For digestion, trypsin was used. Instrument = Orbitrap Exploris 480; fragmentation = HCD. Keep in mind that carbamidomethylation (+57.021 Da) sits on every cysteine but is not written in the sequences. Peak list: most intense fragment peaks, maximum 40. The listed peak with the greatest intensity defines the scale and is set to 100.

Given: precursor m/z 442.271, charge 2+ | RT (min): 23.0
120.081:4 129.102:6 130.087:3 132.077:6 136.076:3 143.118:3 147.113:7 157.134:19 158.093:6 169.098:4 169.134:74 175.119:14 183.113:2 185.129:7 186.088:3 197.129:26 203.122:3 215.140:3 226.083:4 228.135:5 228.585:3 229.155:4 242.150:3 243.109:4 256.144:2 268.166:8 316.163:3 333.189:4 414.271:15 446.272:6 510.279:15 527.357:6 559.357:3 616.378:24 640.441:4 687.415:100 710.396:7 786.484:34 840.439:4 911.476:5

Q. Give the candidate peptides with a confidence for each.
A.
1) PVAGLLSAR	0.99

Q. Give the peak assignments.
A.
- 158.093: y1-NH3
- 169.134: a2
- 175.119: y1
- 197.129: b2
- 228.135: int VAG
- 242.150: int AGL
- 268.166: b3
- 316.163: y3-NH3
- 333.189: y3
- 446.272: y4
- 559.357: y5
- 616.378: y6
- 687.415: y7
- 786.484: y8

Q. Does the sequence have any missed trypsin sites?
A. No missed sites.

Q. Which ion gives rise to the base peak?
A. It is y7 at m/z 687.415: the last 7 residues (AGLLSAR), charge 1+.

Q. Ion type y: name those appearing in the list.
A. y1, y3, y4, y5, y6, y7 and y8.

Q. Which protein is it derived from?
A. Tyrosine 3-monooxygenase (TH, P07101), residues 320 to 328.